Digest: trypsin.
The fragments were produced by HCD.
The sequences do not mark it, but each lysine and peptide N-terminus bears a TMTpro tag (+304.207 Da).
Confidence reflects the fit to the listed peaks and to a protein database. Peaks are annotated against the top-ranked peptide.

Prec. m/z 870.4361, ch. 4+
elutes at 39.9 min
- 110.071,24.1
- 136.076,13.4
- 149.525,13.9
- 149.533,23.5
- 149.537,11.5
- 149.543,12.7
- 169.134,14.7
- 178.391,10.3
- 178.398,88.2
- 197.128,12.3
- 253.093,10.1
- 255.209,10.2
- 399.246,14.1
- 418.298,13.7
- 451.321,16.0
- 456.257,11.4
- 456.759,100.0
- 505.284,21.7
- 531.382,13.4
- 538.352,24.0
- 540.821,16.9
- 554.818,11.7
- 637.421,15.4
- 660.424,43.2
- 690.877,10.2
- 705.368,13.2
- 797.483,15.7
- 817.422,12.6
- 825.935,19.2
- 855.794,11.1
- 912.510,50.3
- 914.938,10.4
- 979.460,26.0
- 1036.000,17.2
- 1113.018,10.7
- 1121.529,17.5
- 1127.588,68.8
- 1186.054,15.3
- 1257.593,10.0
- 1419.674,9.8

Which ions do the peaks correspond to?
456.759 b_5(2+), 1127.588 y_7, 912.510 b_5, 660.424 b_3, 979.460 y_14(2+), 110.071 immonium H, 538.352 y_2, 505.284 b_6(2+), 825.935 b_12(2+), 1121.529 y_17(2+), 1036.000 y_15(2+), 451.321 y_1, 797.483 b_4, 637.421 y_3, 1186.054 y_18(2+), 169.134 int PV-CO, 399.246 b_4(2+), 418.298 b_1, 136.076 immonium Y, 531.382 b_2, 817.422 b_12-NH3(2+), 197.128 int PV, 554.818 b_7(2+), 1113.018 y_17-NH3(2+), 914.938 y_13(2+), 253.093 int HD

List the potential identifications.
LIEHDPVEGNLEFDSTNHPDYDVSK
Reliability: 0.99

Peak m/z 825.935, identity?
m/z 825.935 is b_12(2+): the first 12 residues (LIEHDPVEGNLE), charge 2+.